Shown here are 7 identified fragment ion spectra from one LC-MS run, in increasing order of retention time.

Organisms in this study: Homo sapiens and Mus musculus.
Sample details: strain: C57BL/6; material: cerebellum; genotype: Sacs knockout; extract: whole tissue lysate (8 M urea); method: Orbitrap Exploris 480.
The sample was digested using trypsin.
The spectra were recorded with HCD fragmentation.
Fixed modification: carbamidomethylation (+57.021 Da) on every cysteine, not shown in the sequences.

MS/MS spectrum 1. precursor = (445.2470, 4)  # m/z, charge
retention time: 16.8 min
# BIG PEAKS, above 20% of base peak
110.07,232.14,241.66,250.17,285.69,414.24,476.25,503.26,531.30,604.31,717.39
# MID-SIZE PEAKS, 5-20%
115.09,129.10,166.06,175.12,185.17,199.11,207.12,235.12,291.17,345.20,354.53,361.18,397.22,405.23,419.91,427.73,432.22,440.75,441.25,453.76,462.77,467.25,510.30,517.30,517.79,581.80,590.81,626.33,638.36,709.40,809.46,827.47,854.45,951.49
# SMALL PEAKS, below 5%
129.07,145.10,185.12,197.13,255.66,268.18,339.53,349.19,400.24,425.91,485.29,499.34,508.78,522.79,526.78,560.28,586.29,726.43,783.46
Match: KREIAGATPHITAAEGR, probability 99%
Precursor mass error: -0.3 ppm; Bond coverage: 13 of 16; Stretches of unproven order: K1-E3, G6-A7
Peak labels: 175.12 y1 +R, 232.14 y2 +G, 361.18 y3 +E, 432.22 y4 +A, 503.26 y5 +A, 604.31 y6 +T, 717.39 y7 +I, 854.45 y8 +H, 427.73 y8^2, 951.49 y9 +P, 476.25 y9^2, 526.78 y10^2 +T, 590.81 y12^2 +GA, 626.33 y13^2 +A, 414.24 b3 +KRE, 726.43 b7, 827.47 b8 +T, 462.77 b9^2 +P, 531.30 b10^2 +H, 354.53 b10^3, 638.36 b12^2 +IT, 425.91 b12^3, 709.40 b14^2 +AA, 586.29 y6-H2O, 467.25 y9-H2O^2, 581.80 y12-H2O^2, 268.18 b2-NH3, 397.22 b3-NH3, 199.11 b3-NH3^2, 510.30 b4-NH3, 255.66 b4-NH3^2, 291.17 b5-NH3^2, 809.46 b8-H2O, 405.23 b8-H2O^2, 453.76 b9-H2O^2, 522.79 b10-NH3^2, 129.07 int AG, 207.12 int PH-CO, 235.12 int PH, 110.07 Imm-H

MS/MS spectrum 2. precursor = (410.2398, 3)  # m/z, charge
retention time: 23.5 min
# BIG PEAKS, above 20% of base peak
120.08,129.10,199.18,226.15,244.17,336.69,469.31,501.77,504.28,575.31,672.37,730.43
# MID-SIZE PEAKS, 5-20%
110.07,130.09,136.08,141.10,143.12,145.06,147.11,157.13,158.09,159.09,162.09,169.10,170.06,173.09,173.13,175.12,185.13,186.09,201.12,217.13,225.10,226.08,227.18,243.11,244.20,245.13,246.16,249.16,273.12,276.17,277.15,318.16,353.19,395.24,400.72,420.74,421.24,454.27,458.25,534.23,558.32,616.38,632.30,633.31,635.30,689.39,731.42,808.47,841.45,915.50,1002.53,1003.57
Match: IISGQNFPKPK, probability 99%
Precursor mass error: +0.0 ppm; Bond coverage: 8 of 10; Stretches of unproven order: G4-Q5, P8-K9
Peak labels: 147.11 y1 +K, 244.17 y2 +P, 469.31 y4 +PK, 616.38 y5 +F, 730.43 y6 +N, 915.50 y8 +GQ, 458.25 y8^2, 1002.53 y9 +S, 501.77 y9^2, 558.32 y10^2 +I, 227.18 b2 +II, 129.10 y1-H2O, 130.09 y1-NH3, 226.15 y2-H2O, 841.45 y7-NH3, 421.24 y7-NH3^2, 199.18 a2, 145.06 int SG, 158.09 int GQ-CO, 173.13 int IS-CO, 186.09 int GQ, 201.12 int IS, 217.13 int FP-CO, 243.11 int QN, 245.13 int FP, 273.12 int SGQ, 120.08 Imm-F

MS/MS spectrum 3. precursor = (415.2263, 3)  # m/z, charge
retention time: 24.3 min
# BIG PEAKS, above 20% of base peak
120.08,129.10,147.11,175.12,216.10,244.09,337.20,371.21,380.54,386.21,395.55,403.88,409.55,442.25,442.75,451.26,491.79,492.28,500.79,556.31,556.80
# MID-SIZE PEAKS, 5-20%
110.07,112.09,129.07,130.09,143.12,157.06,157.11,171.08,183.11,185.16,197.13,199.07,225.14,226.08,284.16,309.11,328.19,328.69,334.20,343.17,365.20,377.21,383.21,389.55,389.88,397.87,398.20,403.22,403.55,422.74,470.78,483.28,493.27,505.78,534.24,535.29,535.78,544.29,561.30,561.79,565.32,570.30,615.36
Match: NEVLDRWRR, probability 98%
Precursor mass error: -0.9 ppm; Bond coverage: 5 of 8; Stretches of unproven order: L4-D5, R6-R8
Peak labels: 175.12 y1 +R, 337.20 y4^2 +RWR, 451.26 y6^2 +LD, 500.79 y7^2 +V, 334.20 y7^3, 565.32 y8^2 +E, 244.09 b2 +NE, 157.11 y1-H2O, 328.69 y4-NH3^2, 442.25 y6-H2O^2, 442.75 y6-NH3^2, 491.79 y7-H2O^2, 492.28 y7-NH3^2, 556.31 y8-H2O^2, 556.80 y8-NH3^2, 226.08 b2-H2O, 216.10 a2, 409.55 precursor-NH3^3, 112.09 Imm-R-NH3

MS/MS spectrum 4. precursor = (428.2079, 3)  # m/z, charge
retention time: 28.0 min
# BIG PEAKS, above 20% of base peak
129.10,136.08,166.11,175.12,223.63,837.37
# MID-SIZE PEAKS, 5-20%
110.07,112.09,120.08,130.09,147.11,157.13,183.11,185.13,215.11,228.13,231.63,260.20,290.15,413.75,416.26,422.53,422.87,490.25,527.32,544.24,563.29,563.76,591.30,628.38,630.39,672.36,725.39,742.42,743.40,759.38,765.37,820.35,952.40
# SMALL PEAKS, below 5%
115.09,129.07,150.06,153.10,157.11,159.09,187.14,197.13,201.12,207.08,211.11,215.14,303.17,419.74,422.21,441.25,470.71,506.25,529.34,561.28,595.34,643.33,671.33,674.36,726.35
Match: RWFTMDDRR, probability 99%
Precursor mass error: -1.4 ppm; Bond coverage: 8 of 8; Stretches of unproven order: none
Peak labels: 175.12 y1 +R, 166.11 y2^2 +R, 223.63 y3^2 +D, 561.28 y4 +D, 470.71 y7^2 +FTM, 563.76 y8^2 +W, 490.25 b3 +RWF, 591.30 b4 +T, 837.37 b6 +MD, 952.40 b7 +D, 157.11 y1-H2O, 215.11 y3-NH3^2, 544.24 y4-NH3, 820.35 b6-NH3, 422.21 precursor-H2O^3, 422.53 precursor-NH3^3, 112.09 Imm-R-NH3, 120.08 Imm-F, 159.09 Imm-W

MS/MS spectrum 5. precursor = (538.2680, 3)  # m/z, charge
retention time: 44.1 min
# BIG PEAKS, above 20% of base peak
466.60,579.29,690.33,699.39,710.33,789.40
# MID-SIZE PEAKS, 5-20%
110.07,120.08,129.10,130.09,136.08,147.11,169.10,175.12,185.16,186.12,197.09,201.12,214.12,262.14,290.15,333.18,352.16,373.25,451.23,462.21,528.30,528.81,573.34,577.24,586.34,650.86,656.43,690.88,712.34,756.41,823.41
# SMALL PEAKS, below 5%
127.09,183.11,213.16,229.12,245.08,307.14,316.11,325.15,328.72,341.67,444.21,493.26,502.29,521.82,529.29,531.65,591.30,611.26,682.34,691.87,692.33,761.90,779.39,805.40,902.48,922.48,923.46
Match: KVAQYM(+15.99)ADVLEDSK, probability 90%
Precursor mass error: +0.5 ppm; Bond coverage: 5 of 13; Stretches of unproven order: K1-A7, L10-D12
Peak labels: 147.11 y1 +K, 591.30 y5, 805.40 y7 +DV, 462.21 b8^2, 690.33 b12^2, 129.10 y1-H2O, 130.09 y1-NH3, 136.08 Imm-Y
Likely co-fragmented peptide: VDHVQMIVLDEADK [z=3] - 262.14 y2, 333.18 y3, 352.16 b3, 577.24 y5, 579.29 b5, 710.33 b6, 789.40 y7, 823.41 b7, 902.48 y8, 922.48 b8

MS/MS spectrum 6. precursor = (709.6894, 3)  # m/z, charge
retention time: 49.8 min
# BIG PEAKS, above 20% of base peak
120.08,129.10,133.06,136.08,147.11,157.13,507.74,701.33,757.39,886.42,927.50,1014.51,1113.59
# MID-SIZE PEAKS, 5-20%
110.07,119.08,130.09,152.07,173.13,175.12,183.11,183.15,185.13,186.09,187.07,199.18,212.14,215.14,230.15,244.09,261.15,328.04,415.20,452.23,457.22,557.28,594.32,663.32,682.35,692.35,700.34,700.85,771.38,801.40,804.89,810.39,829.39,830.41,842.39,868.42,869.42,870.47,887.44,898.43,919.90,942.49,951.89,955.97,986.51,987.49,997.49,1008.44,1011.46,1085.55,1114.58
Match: DQGRPFQGQVSGLYYNGLK, probability 99%
Precursor mass error: -3.8 ppm; Bond coverage: 12 of 18; Stretches of unproven order: D1-Q2, G3-R4, P5-F6, Y15-L18
Peak labels: 147.11 y1 +K, 594.32 y5, 757.39 y6 +Y, 870.47 y7 +L, 927.50 y8 +G, 1014.51 y9 +S, 1113.59 y10 +V, 942.49 y17^2, 244.09 b2 +DQ, 457.22 b4 +GR, 701.33 b6 +PF, 829.39 b7 +Q, 415.20 b7^2, 886.42 b8 +G, 507.74 b9^2 +Q, 557.28 b10^2 +V, 129.10 y1-H2O, 130.09 y1-NH3, 997.49 y9-NH3, 868.42 b8-H2O, 801.40 a7, 186.09 int QG, 120.08 Imm-F, 136.08 Imm-Y

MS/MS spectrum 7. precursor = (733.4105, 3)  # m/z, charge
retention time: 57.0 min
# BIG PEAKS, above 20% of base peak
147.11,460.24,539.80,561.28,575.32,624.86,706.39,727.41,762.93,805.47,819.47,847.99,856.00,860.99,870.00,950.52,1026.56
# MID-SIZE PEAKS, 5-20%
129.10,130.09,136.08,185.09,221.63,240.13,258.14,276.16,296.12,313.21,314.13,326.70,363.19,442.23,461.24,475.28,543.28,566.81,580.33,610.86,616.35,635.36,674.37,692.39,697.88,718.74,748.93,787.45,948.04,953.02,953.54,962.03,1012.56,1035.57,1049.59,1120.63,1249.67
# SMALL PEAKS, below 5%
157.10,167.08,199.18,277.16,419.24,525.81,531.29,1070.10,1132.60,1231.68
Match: RREPLPSLEAVYLITPSEK, probability 99%
Precursor mass error: -0.5 ppm; Bond coverage: 14 of 18; Stretches of unproven order: P4-L5, P6-L8
Peak labels: 147.11 y1 +K, 276.16 y2 +E, 363.19 y3 +S, 460.24 y4 +P, 561.28 y5 +T, 674.37 y6 +I, 787.45 y7 +L, 950.52 y8 +Y, 1049.59 y9 +V, 1120.63 y10 +A, 1249.67 y11 +E, 313.21 b2 +RR, 221.63 b3^2 +E, 326.70 b5^2 +PL, 475.28 b8^2 +PSL, 539.80 b9^2 +E, 575.32 b10^2 +A, 624.86 b11^2 +V, 706.39 b12^2 +Y, 762.93 b13^2 +L, 819.47 b14^2 +I, 870.00 b15^2 +T, 962.03 b17^2 +PS, 1026.56 b18^2 +E, 129.10 y1-H2O, 130.09 y1-NH3, 258.14 y2-H2O, 442.23 y4-H2O, 543.28 y5-H2O, 1012.56 y18-H2O^2, 635.36 b5-NH3, 531.29 b9-NH3^2, 1132.60 b10-NH3, 566.81 b10-NH3^2, 1231.68 b11-NH3, 616.35 b11-NH3^2, 697.88 b12-NH3^2, 860.99 b15-H2O^2, 727.41 precursor-H2O^3, 157.10 int PS-CO, 167.08 int PS-H2O, 185.09 int PS, 277.16 int YL, 296.12 int PSE-H2O, 314.13 int PSE, 136.08 Imm-Y